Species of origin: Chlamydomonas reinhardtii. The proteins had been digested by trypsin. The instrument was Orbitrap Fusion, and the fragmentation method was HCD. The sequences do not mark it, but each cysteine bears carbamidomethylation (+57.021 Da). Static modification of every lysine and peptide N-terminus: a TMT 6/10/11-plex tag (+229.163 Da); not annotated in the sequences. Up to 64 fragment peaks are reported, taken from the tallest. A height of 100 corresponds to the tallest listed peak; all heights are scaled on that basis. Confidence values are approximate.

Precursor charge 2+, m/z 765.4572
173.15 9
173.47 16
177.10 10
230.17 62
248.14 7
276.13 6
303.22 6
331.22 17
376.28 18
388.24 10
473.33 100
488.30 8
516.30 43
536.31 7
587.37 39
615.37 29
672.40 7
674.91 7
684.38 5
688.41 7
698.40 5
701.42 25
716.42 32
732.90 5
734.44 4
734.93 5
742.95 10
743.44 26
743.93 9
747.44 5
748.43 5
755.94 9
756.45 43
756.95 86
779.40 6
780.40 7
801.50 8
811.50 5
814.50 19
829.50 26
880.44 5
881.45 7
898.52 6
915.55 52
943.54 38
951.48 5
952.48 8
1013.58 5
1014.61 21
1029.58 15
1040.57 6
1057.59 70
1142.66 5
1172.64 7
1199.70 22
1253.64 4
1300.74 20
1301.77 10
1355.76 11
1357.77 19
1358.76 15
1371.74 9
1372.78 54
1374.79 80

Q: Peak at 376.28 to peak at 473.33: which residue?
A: A difference of 97.05 is observed; it matches proline (P), residue mass 97.05.

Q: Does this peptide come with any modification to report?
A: No modifications to list.

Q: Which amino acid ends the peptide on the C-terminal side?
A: K, lysine.

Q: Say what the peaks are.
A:
ion	m/z
y1	376.28
y2	473.33
y3	587.37
y4	701.42
y5	814.50
y6	915.55
y7	1014.61
y9	1199.70
b1	331.22
b2	388.24
b3	516.30
b4	615.37
b5	716.42
b6	829.50
b7	943.54
b8	1057.59
y6-NH3	898.52
b5-H2O	698.40
b6-H2O	811.50
b8-NH3	1040.57
a1	303.22
a3	488.30
a6	801.50
precursor-H2O++	756.45
precursor-NH3++	756.95
cleaved tag	230.17

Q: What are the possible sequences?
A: TGQVTLNNPK
How sure: 99%
Other contenders: none found

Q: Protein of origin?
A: Kinesin-like protein (FLA8, A7LGV1), residues 36 to 45 (other genes whose proteins hold it: 2).